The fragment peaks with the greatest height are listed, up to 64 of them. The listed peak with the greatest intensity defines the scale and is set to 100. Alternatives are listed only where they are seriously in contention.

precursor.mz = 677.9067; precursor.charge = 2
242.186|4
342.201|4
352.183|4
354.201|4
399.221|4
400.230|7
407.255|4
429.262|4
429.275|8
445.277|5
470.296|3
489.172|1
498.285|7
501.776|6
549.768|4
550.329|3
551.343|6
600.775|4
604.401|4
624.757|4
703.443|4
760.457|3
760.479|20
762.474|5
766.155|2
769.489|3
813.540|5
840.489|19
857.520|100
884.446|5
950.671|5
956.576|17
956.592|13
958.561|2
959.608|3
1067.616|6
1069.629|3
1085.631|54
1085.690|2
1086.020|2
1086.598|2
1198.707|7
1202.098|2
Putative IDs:
- (cam)-VLEVPPIVYLR (confidence 0.85)
Elemental formula: C65H107N15O16
Calculated mass: 1353.8020 Da
Mass error: -2.3 ppm
Explained intensity: 66%
Cleavages seen: 7 of 10
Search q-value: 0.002
Protein match: Cytosolic acyl coenzyme A thioester hydrolase (Acot7, Q91V12)
Measured neutral mass: 1353.799 Da
Annotated peaks:
y7 857.52
y9 1085.63
y6 760.48
y7-NH3 840.49
y8 956.59
b4 498.29
y10 1198.71
b9 1067.62
a2 242.19
b3 399.22
int. LEV 342.20
y7²⁺ 429.26
y4 550.33
a4 470.30

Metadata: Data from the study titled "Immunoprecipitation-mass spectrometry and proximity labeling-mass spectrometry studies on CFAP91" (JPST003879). The sample is from Mus musculus. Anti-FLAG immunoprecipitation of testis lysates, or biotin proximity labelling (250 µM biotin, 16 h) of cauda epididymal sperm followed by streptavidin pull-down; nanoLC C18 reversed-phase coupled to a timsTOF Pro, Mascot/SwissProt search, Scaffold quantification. Sample details: method: nanoLC-MS/MS, timsTOF Pro. Protein digestion was performed with trypsin.